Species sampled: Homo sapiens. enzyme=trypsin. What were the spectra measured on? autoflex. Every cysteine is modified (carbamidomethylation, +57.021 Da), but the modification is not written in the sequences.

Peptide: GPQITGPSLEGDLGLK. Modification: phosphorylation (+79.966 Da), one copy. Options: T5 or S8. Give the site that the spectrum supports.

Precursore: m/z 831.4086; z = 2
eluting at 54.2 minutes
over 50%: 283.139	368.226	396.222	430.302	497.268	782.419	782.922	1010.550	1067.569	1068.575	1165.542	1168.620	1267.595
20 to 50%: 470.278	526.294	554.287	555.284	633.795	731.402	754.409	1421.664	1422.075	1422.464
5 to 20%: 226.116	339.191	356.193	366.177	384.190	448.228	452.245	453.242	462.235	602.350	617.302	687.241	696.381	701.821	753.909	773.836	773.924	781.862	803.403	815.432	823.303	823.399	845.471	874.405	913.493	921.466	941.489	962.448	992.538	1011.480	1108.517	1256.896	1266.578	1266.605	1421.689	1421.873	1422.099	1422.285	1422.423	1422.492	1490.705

Answer: S8 (GPQITGPS[Phospho]LEGDLGLK). Localization to S8 is in line with b5 at 497.268, b6 at 554.287 and y11 at 1165.542; localization to T5 is not.

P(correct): 99%
Fragment matches:
  1165.542 y11
  782.922 precursor-98(2+)+i
  497.268 b5
  283.139 b3
  396.222 b4
  782.419 precursor-98(2+)
  1168.620 y12-98
  1068.575 y11-98+i
  430.302 y4
  1067.569 y11-98
  368.226 a4
  1010.550 y10-98
  633.795 y12(2+)
  526.294 a6
  554.287 b6
  731.402 y7
  226.116 internal PQ
  1266.605 y12
  602.350 y6
  753.909 y15-98(2+)
  1108.517 y10
  913.493 y9-98
  1011.480 y9
  1490.705 y14-17